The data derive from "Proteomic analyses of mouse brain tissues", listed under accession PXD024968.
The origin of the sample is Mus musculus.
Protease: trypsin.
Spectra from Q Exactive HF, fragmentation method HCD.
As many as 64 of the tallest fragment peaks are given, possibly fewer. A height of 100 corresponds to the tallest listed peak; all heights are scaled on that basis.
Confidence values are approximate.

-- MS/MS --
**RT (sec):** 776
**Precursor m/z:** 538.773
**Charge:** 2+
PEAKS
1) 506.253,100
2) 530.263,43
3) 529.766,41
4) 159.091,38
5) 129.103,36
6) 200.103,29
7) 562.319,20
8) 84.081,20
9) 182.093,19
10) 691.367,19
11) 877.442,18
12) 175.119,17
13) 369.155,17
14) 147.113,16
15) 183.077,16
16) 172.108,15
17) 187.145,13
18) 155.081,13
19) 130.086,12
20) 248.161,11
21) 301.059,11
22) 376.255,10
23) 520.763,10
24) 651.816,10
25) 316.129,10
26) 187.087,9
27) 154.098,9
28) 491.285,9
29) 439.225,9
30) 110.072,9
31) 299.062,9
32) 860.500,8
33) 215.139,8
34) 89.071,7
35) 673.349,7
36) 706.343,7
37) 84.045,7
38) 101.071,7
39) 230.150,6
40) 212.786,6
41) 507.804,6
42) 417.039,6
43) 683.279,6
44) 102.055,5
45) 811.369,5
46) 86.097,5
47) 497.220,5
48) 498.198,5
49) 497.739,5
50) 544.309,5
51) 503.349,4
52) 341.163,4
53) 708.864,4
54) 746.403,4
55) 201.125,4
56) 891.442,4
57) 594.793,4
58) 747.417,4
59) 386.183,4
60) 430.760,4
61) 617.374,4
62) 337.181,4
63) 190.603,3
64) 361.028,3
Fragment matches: E-H2O immonium 84.045, K-NH3 immonium 84.081, a1 101.071, E immonium 102.055, y1-H2O 129.103, y1-NH3 130.086, y1 147.113, W immonium 159.091, a2 172.108, b2-H2O 182.093, b2-NH3 183.077, b2 200.103, y2-H2O 230.150, y2 248.161, internal WE 316.129, y6-H2O^2 337.181, b3-NH3 369.155, y3 376.255, b3 386.183, y7^2 439.225, y4 491.285, b4-H2O 497.220, b4-NH3 498.198, p-H2O^2 529.766, p-NH3^2 530.263, y5-H2O 544.309, y5 562.319, y6-H2O 673.349, b6-H2O 683.279, y6 691.367, b7-H2O 811.369, y7 877.442
Suggested sequence: QAWEADKTK, 99%
Modifications: none; Formula: C47H73N13O16; Calculated mass: 1075.5298 Da; Matched intensity: 60%; Protein match: Nebulin (Neb, A0A571BF58); Species: Mus musculus